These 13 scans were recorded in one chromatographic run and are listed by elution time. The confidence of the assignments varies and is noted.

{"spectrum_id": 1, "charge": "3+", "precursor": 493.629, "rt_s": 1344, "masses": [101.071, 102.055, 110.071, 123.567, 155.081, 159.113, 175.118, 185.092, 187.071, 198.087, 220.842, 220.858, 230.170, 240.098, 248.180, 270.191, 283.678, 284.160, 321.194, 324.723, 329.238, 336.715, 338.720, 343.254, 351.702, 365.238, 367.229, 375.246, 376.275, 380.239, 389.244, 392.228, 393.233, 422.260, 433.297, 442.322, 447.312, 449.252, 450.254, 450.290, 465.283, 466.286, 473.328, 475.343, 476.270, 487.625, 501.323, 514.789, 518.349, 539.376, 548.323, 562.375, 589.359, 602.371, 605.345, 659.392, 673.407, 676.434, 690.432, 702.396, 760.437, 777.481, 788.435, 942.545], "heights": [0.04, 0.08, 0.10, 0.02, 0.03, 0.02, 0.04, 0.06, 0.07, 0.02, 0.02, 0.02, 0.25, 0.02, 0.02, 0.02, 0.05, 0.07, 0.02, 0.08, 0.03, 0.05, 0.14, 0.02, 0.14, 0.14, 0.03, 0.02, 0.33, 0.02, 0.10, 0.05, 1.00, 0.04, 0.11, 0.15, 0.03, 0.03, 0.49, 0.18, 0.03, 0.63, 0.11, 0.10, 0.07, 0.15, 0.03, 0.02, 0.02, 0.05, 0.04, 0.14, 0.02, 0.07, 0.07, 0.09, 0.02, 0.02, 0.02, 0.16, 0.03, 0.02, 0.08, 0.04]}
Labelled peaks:
  376.275 y1
  433.297 y2
  548.323 y3
  605.345 y4
  702.396 y5
  351.702 y5++
  329.238 b1
  442.322 b2
  539.376 b3
  676.434 b4
  338.720 b4++
  777.481 b5
  389.244 b5++
  466.286 b7++
  380.239 b5-H2O++
  514.789 b8-H2O++
  487.625 parent-H2O+++
  449.252 LPHT internal
  110.071 imm. H
  230.170 intact tag
Match: [+229.1629]-VLPHTPGN[+0.9840]GK[+229.1629]
ID confidence: 98%
Other candidates: -
Mods: a TMT 6/10/11-plex tag on the N-terminus, deamidation on N8 and a TMT 6/10/11-plex tag on K10; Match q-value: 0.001

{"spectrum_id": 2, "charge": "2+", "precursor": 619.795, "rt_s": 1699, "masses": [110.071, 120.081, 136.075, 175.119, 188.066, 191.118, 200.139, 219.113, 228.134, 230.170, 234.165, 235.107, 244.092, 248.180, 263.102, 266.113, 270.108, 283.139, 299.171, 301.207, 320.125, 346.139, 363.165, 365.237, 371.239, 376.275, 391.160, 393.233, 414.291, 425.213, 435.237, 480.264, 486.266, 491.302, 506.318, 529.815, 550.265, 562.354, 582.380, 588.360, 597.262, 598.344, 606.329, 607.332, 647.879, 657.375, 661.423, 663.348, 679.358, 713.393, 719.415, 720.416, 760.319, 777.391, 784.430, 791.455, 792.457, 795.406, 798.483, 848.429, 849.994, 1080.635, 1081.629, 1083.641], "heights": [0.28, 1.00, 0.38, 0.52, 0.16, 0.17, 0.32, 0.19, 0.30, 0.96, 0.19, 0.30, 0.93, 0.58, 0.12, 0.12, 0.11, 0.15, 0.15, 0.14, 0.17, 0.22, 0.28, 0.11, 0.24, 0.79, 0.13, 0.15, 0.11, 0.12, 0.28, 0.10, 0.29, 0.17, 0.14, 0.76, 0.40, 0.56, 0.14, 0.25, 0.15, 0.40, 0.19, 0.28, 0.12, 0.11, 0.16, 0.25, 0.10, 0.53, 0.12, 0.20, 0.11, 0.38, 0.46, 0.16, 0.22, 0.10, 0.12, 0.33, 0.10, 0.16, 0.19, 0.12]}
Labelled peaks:
  175.119 y1
  435.237 y3
  550.265 y4
  663.348 y5
  777.391 y6
  848.429 y7
  244.092 b3
  391.160 b4
  371.239 y3-CH4SO
  486.266 y4-CH4SO
  713.393 y6-CH4SO
  784.430 y7-CH4SO
  363.165 a4
  299.171 ANL internal
  320.125 GDF internal
  120.081 imm. F
Match: AGDFANLDLM[+15.9949]R
ID confidence: 99%
Other candidates: -
Mods: oxidation on M10; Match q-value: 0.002

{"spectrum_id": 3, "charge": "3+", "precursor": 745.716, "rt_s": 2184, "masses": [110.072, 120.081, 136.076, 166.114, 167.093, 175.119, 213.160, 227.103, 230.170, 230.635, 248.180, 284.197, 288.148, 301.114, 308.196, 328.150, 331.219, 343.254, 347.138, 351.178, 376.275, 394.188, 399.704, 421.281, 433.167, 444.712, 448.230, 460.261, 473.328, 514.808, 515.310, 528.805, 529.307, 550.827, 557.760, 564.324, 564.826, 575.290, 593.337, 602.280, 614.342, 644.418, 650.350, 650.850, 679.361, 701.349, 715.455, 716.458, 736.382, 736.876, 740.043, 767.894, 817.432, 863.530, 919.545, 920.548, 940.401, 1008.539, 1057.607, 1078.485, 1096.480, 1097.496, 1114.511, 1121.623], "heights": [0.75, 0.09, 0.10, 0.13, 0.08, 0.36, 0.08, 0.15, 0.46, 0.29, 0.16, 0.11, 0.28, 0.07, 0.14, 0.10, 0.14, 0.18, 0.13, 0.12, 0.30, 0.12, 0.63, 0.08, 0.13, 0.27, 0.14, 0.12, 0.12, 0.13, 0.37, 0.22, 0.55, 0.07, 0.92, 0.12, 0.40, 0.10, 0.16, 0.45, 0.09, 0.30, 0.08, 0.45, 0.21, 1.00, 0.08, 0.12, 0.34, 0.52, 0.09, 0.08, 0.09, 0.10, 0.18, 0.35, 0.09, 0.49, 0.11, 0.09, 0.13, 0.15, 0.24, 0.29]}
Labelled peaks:
  175.119 y1
  331.219 y2
  166.114 y2++
  460.261 y3
  230.635 y3++
  575.290 y4
  288.148 y4++
  394.188 y6++
  444.712 y7++
  1114.511 y9
  557.760 y9++
  767.894 y13++
  817.432 y14++
  602.280 b3
  701.349 b4
  1008.539 b7
  1121.623 b8
  740.043 parent-NH3+++
  308.196 PPL internal
  328.150 PET internal
  421.281 PPLI internal
  230.170 intact tag
Match: [+229.1629]-PC[+57.0215]DVPPLIPETPDDERR
ID confidence: 99%
Other candidates: -
Mods: a TMT 6/10/11-plex tag on the N-terminus and carbamidomethylation on C2; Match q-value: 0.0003

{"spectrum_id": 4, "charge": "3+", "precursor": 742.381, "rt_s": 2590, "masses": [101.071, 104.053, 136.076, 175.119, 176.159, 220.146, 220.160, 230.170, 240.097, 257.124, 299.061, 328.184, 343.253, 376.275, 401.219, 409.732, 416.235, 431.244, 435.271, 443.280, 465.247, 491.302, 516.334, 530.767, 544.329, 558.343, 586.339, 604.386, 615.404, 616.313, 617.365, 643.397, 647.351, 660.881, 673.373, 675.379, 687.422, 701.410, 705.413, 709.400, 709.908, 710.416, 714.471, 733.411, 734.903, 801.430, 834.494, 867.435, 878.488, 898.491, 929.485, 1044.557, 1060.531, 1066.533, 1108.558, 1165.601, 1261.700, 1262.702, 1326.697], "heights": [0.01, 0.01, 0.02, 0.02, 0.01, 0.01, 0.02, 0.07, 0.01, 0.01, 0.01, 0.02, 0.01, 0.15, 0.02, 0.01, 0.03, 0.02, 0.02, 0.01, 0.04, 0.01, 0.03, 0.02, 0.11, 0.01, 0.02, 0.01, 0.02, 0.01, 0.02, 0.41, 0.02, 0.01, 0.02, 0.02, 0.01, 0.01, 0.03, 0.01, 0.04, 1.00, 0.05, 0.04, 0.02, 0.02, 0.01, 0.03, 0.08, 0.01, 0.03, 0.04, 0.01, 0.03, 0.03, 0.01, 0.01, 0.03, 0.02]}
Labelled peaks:
  175.119 y1
  435.271 y3
  647.351 y5
  867.435 y7
  1066.533 y9
  1165.601 y10
  443.280 b2
  544.329 b3
  673.373 b4
  801.430 b5
  929.485 b6
  1060.531 b7
  516.334 a3
  101.071 imm. Q
  104.053 imm. M
  136.076 imm. Y
  230.170 intact tag
Match: [+229.1629]-NVTEQQMVAQGYPDIFR
ID confidence: 90%
Other candidates: -
Mods: a TMT 6/10/11-plex tag on the N-terminus; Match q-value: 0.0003; Peptide ends: one end was not made by the enzyme

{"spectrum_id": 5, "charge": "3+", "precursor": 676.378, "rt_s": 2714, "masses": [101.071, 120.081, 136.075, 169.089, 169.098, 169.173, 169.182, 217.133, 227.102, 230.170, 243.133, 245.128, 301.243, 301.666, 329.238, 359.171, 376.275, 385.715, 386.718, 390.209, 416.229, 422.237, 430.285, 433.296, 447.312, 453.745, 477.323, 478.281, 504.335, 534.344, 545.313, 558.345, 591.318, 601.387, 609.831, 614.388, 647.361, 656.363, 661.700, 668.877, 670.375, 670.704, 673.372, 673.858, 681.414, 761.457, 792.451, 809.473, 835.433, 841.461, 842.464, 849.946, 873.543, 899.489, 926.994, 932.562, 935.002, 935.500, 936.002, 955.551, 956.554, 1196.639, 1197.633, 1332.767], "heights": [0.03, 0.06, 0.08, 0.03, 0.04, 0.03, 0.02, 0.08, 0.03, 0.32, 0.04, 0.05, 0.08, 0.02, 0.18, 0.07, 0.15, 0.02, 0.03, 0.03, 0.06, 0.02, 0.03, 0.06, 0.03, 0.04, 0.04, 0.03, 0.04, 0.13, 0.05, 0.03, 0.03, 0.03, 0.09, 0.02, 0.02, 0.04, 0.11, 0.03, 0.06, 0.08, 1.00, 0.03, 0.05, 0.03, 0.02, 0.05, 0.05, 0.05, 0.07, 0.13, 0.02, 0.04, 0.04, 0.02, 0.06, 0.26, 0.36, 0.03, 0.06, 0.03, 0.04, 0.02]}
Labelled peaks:
  376.275 y1
  477.323 y2
  534.344 y3
  681.414 y4
  809.473 y5
  849.946 y13++
  329.238 b1
  430.285 b2
  558.345 b3
  673.372 b4
  841.461 b6
  792.451 y5-NH3
  668.877 y10-H2O++
  301.243 a1
  670.375 parent-H2O+++
  670.704 parent-NH3+++
  169.098 PA internal
  101.071 imm. Q
  120.081 imm. F
  230.170 intact tag
Match: [+229.1629]-VTQDPAILEQFGTK[+229.1629], carrying a sodium ion in place of a proton (+21.982 Da) at an undetermined site
ID confidence: 90%
Other candidates: -

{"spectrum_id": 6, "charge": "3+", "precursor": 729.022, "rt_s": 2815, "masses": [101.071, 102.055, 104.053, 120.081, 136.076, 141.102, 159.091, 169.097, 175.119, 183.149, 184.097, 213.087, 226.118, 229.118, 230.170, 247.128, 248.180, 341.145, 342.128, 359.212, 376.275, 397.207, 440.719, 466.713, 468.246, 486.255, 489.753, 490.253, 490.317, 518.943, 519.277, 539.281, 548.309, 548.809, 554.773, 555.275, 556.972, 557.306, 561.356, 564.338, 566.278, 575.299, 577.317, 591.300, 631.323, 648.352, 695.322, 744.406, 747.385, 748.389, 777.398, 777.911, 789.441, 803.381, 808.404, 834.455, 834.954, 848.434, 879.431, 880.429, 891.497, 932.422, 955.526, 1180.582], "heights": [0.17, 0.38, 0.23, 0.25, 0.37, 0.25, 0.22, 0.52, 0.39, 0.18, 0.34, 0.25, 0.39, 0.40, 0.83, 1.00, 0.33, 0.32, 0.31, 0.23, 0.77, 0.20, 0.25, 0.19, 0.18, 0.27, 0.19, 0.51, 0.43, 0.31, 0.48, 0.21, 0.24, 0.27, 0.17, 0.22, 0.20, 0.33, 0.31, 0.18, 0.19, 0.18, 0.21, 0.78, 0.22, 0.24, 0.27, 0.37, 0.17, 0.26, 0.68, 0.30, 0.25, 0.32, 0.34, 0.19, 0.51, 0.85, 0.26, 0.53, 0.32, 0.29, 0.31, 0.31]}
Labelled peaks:
  175.119 y1
  566.278 y4
  695.322 y5
  808.404 y6
  359.212 b1
  490.253 b2
  591.300 b3
  803.381 b5
  932.422 b6
  631.323 y5-CH4SO
  744.406 y6-CH4SO
  102.055 imm. E
  104.053 imm. M
  230.170 intact tag
Match: [+229.1629]-EMTPDEAGDSLLEM[+15.9949]MLR isolated at M+2
ID confidence: 45%
Other candidates: [+229.1629]-EMTPDEAGDSLLEMM[+15.9949]LR isolated at M+2 45%

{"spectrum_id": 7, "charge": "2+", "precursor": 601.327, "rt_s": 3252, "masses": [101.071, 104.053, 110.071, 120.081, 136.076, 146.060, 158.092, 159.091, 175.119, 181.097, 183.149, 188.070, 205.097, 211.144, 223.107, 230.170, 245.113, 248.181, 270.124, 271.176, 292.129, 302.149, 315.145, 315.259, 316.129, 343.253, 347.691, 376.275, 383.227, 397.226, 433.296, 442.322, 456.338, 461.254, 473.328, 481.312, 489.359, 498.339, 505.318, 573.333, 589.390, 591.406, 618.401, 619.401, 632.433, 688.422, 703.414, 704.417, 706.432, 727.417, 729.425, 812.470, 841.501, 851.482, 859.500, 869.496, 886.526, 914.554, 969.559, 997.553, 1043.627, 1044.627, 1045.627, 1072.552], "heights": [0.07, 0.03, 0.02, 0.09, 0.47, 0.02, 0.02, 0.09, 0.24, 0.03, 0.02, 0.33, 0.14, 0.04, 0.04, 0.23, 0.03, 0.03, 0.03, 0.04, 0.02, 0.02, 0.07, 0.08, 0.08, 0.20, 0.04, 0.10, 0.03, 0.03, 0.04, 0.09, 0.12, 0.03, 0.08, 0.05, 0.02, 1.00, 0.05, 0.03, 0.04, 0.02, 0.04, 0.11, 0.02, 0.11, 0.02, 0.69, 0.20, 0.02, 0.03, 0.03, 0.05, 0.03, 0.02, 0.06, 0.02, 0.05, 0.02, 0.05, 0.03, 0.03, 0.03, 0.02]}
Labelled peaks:
  205.097 y1
  343.253 b1
  456.338 b2
  619.401 b3
  706.432 b4
  869.496 b5
  997.553 b6
  315.145 y2-H2O
  316.129 y2-NH3
  688.422 b4-H2O
  851.482 b5-H2O
  315.259 a1
  591.406 a3
  841.501 a5
  969.559 a6
  101.071 imm. Q
  136.076 imm. Y
  159.091 imm. W
  230.170 intact tag
Match: [+229.1629]-LLYSYQW
ID confidence: 99%
Other candidates: -
Mods: a TMT 6/10/11-plex tag on the N-terminus; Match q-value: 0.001; Peptide ends: one end was not made by the enzyme

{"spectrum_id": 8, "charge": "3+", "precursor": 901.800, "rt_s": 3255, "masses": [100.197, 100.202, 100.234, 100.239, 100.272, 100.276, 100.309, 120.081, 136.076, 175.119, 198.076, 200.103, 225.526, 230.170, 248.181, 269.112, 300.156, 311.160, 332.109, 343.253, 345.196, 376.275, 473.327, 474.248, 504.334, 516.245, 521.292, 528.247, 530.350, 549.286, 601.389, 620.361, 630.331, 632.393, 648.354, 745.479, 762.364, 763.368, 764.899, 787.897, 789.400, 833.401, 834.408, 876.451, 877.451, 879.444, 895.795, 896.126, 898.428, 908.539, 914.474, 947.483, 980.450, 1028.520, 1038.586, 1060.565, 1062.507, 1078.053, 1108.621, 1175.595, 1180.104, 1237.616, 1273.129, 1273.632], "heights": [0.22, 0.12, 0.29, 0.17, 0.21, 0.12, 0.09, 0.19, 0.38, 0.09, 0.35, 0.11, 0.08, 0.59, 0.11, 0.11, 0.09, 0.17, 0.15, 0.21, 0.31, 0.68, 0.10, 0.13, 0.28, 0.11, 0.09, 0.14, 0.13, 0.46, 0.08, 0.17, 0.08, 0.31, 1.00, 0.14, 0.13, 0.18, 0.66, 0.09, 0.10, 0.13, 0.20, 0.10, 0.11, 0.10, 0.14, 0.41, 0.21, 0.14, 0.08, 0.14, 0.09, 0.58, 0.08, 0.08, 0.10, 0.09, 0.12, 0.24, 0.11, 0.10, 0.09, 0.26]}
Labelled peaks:
  376.275 y1
  504.334 y2
  632.393 y3
  745.479 y4
  908.539 y5
  764.899 y11++
  914.474 y14++
  1028.520 y16++
  1078.053 y17++
  1180.104 y19++
  345.196 b1
  549.286 b3
  648.354 b4
  876.451 b6
  947.483 b7
  1060.565 b8
  1175.595 b9
  521.292 a3
  620.361 a4
  895.795 parent-H2O+++
  896.126 parent-NH3+++
  200.103 AQ internal
  300.156 ALD internal
  528.247 PMALD internal
  120.081 imm. F
  136.076 imm. Y
  230.170 intact tag
  877.451 b6 isotope
Match: [+229.1629]-DGFVPMALDAQQAAEYIQQK[+229.1629] + a sodium ion in place of a proton (+21.982 Da) (site open)
ID confidence: 90%
Other candidates: -

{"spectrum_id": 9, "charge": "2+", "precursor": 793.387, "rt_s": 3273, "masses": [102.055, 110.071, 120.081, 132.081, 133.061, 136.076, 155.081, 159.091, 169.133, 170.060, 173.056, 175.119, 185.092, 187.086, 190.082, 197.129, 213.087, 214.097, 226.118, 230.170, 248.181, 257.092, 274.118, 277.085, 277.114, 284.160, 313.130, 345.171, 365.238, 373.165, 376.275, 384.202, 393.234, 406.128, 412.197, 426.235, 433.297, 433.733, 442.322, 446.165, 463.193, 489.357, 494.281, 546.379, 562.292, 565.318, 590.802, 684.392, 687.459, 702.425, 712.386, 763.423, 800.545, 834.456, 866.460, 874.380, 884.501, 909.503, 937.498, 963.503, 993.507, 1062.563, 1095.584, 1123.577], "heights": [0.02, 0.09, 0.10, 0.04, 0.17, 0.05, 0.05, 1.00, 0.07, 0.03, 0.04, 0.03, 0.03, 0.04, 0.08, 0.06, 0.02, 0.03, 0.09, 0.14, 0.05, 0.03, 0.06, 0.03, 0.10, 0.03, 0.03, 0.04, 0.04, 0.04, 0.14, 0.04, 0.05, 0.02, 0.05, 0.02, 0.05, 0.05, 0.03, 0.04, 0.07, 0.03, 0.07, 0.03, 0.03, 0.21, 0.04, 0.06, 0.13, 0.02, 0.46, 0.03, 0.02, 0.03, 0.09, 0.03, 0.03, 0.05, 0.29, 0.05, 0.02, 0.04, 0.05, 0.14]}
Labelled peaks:
  133.061 y1
  190.082 y2
  277.114 y3
  463.193 y4
  874.380 y8
  393.234 b1
  494.281 b2
  565.318 b3
  712.386 b4
  866.460 b6
  937.498 b7
  1123.577 b8
  173.056 y2-NH3
  446.165 y4-NH3
  365.238 a1
  684.392 a4
  909.503 a7
  1095.584 a8
  155.081 PG internal
  226.118 PGA internal
  274.118 WS internal
  345.171 WW-CO internal
  373.165 WW internal
  412.197 PGAW internal
  120.081 imm. F
  136.076 imm. Y
  159.091 imm. W
  230.170 intact tag
Match: [+229.1629]-YTAFPGAWWSGN
ID confidence: 99%
Other candidates: -
Mods: a TMT 6/10/11-plex tag on the N-terminus; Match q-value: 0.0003; Peptide ends: one end was not made by the enzyme

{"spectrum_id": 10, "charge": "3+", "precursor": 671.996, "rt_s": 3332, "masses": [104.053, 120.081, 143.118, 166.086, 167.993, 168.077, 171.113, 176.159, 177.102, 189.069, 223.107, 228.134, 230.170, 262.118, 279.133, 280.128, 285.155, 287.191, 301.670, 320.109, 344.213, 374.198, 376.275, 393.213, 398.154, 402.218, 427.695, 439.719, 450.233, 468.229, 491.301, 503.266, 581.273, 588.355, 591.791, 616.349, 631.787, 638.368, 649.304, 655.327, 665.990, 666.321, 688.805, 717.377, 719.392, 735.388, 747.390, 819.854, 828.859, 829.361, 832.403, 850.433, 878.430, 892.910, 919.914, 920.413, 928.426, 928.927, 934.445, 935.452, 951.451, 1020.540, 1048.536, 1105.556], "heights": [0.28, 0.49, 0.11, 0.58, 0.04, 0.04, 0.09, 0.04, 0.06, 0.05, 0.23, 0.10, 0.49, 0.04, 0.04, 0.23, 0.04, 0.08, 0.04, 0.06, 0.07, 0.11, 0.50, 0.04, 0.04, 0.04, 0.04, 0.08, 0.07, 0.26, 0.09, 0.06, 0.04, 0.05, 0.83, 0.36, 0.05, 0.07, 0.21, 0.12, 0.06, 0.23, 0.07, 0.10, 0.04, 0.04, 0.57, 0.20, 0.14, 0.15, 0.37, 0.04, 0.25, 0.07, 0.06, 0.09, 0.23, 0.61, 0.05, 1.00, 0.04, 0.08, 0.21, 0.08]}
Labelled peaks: no assignments
Match: unidentified

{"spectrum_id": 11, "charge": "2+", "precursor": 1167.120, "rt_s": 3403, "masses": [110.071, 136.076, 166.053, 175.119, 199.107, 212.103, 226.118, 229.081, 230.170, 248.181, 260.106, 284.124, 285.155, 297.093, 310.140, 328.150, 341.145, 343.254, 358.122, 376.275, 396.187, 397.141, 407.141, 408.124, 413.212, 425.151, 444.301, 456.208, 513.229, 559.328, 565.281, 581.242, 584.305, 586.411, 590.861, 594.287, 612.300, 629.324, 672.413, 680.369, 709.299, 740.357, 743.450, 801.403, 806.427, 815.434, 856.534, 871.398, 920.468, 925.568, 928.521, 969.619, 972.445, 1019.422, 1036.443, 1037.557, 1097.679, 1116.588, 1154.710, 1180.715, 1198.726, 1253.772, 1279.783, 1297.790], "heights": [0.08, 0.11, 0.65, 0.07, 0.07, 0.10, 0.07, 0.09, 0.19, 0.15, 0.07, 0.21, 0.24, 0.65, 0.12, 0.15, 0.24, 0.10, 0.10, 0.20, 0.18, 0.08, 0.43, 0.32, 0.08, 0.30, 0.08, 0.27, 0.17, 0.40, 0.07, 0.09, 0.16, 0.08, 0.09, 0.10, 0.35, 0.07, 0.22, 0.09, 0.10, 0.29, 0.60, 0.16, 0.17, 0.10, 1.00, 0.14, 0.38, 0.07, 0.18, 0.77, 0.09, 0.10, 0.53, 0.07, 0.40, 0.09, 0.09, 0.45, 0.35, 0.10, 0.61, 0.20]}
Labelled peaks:
  166.053 y1
  297.093 y2
  425.151 y3
  581.242 y5
  709.299 y6
  1036.443 y9
  343.254 b1
  444.301 b2
  559.328 b3
  672.413 b4
  743.450 b5
  856.534 b6
  969.619 b7
  1097.679 b8
  1198.726 b9
  1297.790 b10
  407.141 y3-H2O
  408.124 y3-NH3
  972.445 y9-CH4SO
  1019.422 y9-NH3
  1180.715 b9-H2O
  1279.783 b10-H2O
  199.107 PT internal
  260.106 QM internal
  285.155 QGV internal
  310.140 PTE-H2O internal
  328.150 PTE internal
  413.212 QGVQ internal
  456.208 PTEQ internal
  513.229 PTEQG internal
  612.300 PTEQGV internal
  230.170 intact tag
Match: [+229.1629]-LTDLALIQTVPTEQGVQMM[+15.9949]
ID confidence: 95%
Other candidates: -
Mods: a TMT 6/10/11-plex tag on the N-terminus and oxidation on M19; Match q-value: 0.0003; Peptide ends: one end was not made by the enzyme

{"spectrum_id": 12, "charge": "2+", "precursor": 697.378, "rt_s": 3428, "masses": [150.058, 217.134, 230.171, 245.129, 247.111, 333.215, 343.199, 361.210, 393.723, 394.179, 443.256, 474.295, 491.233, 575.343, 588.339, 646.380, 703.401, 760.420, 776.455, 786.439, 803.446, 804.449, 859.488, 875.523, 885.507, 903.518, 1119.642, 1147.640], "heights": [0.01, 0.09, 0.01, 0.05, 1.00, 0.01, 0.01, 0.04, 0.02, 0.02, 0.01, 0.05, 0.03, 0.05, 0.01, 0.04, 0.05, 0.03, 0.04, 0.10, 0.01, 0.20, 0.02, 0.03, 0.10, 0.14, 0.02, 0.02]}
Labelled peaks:
  150.058 y1
  247.111 y2
  394.179 y3
  491.233 y4
  361.210 b1
  474.295 b2
  575.343 b3
  646.380 b4
  703.401 b5
  804.449 b6
  903.518 b7
  1147.640 b9
  786.439 b6-H2O
  885.507 b7-H2O
  333.215 a1
  776.455 a6
  875.523 a7
  1119.642 a9
  217.134 PF-CO internal
  245.129 PF internal
  343.199 ITAG internal
  230.171 intact tag
Match: [+229.1629]-MITAGTVPFPM
ID confidence: 99%
Other candidates: -
Mods: a TMT 6/10/11-plex tag on the N-terminus; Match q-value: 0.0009; Peptide ends: one end was not made by the enzyme

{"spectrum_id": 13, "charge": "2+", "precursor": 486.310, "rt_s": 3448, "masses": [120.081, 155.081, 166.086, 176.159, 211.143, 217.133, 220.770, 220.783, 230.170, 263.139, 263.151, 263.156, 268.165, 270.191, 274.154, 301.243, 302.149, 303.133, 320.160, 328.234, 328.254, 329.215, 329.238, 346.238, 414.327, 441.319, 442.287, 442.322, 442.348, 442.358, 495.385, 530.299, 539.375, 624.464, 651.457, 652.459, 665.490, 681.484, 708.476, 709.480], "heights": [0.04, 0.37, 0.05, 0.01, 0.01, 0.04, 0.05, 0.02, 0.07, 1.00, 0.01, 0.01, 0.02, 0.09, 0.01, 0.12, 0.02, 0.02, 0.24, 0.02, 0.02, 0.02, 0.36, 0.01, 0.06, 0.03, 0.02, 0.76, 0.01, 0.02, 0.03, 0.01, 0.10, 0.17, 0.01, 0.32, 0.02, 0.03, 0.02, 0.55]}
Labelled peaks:
  166.086 y1
  263.139 y2
  320.160 y3
  530.299 y5
  329.238 b1
  442.322 b2
  539.375 b3
  652.459 b4
  709.480 b5
  302.149 y3-H2O
  301.243 a1
  414.327 a2
  624.464 a4
  681.484 a5
  155.081 GP internal
  211.143 LP internal
  268.165 PLG internal
  120.081 imm. F
  230.170 intact tag
Match: [+229.1629]-VLPLGPF
ID confidence: 99%
Other candidates: -
Mods: a TMT 6/10/11-plex tag on the N-terminus; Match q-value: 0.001; Peptide ends: one end was not made by the enzyme

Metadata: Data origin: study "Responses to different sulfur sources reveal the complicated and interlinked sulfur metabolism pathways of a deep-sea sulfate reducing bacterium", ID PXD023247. The sample under study is from Oceanidesulfovibrio marinus. Conditions of this sample: run type: fraction series; strain: CS1; material: cells. Proteolysis was carried out with trypsin. Spectra were recorded on Q Exactive Plus using HCD fragmentation.